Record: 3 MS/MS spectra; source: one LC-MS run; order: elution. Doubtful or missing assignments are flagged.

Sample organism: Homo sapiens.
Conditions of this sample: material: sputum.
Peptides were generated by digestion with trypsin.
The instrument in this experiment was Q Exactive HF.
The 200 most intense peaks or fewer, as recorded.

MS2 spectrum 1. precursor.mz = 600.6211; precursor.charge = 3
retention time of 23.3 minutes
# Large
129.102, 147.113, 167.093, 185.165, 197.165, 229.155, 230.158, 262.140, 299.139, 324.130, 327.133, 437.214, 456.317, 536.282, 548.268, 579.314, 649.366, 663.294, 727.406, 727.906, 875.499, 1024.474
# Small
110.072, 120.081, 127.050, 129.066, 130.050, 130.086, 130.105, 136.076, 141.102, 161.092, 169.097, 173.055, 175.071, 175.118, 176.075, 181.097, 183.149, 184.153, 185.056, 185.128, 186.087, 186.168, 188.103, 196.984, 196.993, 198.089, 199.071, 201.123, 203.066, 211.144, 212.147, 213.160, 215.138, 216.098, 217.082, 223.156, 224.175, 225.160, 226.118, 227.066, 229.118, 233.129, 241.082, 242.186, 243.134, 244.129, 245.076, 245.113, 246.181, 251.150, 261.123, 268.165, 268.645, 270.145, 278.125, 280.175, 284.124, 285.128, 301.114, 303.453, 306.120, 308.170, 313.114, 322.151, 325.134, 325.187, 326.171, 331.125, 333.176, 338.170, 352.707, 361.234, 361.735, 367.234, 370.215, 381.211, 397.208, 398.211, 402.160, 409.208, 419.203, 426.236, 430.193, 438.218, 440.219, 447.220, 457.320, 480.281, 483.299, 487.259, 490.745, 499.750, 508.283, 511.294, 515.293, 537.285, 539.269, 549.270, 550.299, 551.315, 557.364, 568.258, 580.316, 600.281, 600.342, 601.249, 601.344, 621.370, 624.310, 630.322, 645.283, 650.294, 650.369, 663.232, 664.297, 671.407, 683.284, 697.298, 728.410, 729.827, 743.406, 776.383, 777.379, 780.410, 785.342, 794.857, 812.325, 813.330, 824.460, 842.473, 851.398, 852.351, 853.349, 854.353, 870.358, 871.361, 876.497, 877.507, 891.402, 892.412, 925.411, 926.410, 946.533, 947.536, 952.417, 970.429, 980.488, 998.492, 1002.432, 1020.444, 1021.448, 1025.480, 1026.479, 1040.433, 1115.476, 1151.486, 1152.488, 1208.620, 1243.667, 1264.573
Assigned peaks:
147.113 y1
262.140 y2
333.176 y3
167.093 y3++
447.220 y4
548.268 y5
663.294 y6
776.383 y7
891.402 y8
1020.444 y9
1151.486 y10
1264.573 y11
729.827 y12++
213.160 b2
536.282 b4
268.645 b4++
649.366 b5
325.187 b5++
780.410 b6
1024.474 b8
129.102 y1-H2O
130.086 y1-NH3
244.129 y2-H2O
245.113 y2-NH3
430.193 y4-NH3
645.283 y6-H2O
1002.432 y9-H2O
785.342 y13-H2O++
185.165 a2
621.370 a5
301.114 int. NAD
313.114 int. DTN-H2O
331.125 int. DTN
402.160 int. DTNA
419.203 int. IEH[Carbamidomethyl]-H2O
437.214 int. IEH[Carbamidomethyl]
550.299 int. IEH[Carbamidomethyl]I
568.258 int. EH[Carbamidomethyl]IM
110.072 H immonium
130.105 y1-H2O iso1
186.168 a2 iso1
438.218 int. IEH[Carbamidomethyl] iso1
537.285 b4 iso1
549.270 y5 iso1
650.369 b5 iso1
664.297 y6 iso1
777.379 y7 iso1
892.412 y8 iso1
1021.448 y9 iso1
1025.480 b8 iso1
1026.479 b8 iso2
1152.488 y10 iso1
Possible peptides:
#1 VIEH[Carbamidomethyl]IMEDLDTNADK (moderate, 80%)

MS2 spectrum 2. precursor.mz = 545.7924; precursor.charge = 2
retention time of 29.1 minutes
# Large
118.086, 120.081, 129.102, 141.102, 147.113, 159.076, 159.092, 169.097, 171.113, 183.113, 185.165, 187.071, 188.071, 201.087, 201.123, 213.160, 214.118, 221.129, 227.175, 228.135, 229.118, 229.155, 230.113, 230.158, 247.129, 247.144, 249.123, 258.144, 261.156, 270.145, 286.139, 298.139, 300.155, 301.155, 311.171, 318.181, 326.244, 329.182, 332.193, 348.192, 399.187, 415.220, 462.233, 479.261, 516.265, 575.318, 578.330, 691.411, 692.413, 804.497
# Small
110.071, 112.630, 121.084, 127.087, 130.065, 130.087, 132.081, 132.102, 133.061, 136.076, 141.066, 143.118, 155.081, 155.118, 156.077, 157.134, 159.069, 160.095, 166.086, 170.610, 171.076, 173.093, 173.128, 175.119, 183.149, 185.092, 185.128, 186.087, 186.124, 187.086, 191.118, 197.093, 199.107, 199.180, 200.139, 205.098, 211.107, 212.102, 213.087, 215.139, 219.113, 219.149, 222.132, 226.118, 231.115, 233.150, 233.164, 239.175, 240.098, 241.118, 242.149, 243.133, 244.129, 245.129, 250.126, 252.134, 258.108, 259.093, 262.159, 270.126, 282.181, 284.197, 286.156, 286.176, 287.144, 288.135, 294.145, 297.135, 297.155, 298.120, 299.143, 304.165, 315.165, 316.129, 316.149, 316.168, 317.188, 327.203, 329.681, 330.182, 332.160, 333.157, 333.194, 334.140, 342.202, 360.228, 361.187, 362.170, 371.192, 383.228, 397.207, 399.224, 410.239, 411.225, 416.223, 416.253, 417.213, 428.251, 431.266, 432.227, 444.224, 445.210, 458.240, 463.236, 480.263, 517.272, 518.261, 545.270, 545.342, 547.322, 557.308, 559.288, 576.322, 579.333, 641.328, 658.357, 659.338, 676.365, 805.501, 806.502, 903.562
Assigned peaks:
118.086 y1
247.129 y2
415.220 y4
516.265 y5
249.123 b2
348.192 b3
462.233 b4
575.318 b5
676.365 b6
229.118 y2-H2O
300.155 y3-H2O
397.207 y4-H2O
444.224 b4-H2O
445.210 b4-NH3
557.308 b5-H2O
658.357 b6-H2O
659.338 b6-NH3
221.129 a2
547.322 a5
252.134 int. TPA-H2O
270.145 int. TPA
298.139 int. PAE
311.171 int. NIT-H2O
327.203 int. VNI
329.182 int. NIT
361.187 int. FVN
383.228 int. ITPA
399.187 int. TPAE
428.251 int. VNIT
120.081 F immonium
121.084 F immonium iso1
222.132 a2 iso1
250.126 b2 iso1
299.143 int. PAE iso1
416.223 y4 iso1
463.236 b4 iso1
517.272 y5 iso1
576.322 b5 iso1
Possible peptides:
#1 TFVNITPAEV (very strong, 99%)

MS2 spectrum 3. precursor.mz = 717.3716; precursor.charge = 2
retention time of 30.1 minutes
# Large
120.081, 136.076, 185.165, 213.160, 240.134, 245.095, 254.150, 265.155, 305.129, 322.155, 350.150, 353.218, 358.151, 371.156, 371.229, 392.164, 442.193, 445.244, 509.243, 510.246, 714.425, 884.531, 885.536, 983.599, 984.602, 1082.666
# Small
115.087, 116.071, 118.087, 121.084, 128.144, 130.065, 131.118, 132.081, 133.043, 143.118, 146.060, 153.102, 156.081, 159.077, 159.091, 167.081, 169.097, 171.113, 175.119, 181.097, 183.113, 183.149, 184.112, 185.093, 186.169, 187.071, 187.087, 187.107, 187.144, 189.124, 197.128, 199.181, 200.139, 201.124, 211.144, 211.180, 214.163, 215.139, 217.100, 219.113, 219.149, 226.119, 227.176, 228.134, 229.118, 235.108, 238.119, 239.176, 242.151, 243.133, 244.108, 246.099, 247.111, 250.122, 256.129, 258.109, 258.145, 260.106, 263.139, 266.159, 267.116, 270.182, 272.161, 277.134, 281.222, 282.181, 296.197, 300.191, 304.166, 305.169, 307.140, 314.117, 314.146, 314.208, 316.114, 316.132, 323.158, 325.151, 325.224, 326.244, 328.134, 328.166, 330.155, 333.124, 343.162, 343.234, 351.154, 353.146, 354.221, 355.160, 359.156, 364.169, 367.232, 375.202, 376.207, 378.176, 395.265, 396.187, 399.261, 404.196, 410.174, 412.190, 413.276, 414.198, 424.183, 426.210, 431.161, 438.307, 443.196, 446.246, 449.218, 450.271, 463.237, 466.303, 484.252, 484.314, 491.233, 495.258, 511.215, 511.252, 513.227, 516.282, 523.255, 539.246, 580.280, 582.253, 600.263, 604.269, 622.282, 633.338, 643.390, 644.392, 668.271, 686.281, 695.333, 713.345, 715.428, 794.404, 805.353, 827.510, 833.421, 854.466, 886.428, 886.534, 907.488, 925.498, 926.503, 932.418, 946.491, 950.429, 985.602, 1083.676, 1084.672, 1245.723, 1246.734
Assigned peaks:
118.087 y1
265.155 y2
412.190 y3
509.243 y4
580.280 y5
950.429 y9
213.160 b2
326.244 b3
413.276 b4
484.314 b5
854.466 b9
925.498 b10
445.244 y4-CH4SO
491.233 y4-H2O
516.282 y5-CH4SO
886.428 y9-CH4SO
932.418 y9-H2O
395.265 b4-H2O
466.303 b5-H2O
907.488 b10-H2O
185.165 a2
238.119 int. SAP-H2O
254.150 int. ISA-H2O
256.129 int. SAP
258.109 int. ADA
272.161 int. ISA
296.197 int. IIS-H2O
314.208 int. IIS
316.132 int. APM[Oxidation]
343.162 int. SAPS
355.160 int. ADAP
371.156 int. PSAD
392.164 int. PM[Oxidation]F
431.161 int. DAPM[Oxidation]
442.193 int. PSADA
539.246 int. PSADAP
120.081 F immonium
121.084 F immonium iso1
186.169 a2 iso1
214.163 b2 iso1
266.159 y2 iso1
443.196 int. PSADA iso1
446.246 y4-CH4SO iso1
510.246 y4 iso1
511.252 y4 iso2
926.503 b10 iso1
Possible peptides:
#1 VIISAPSADAPM[Oxidation]FV (very strong, 98%)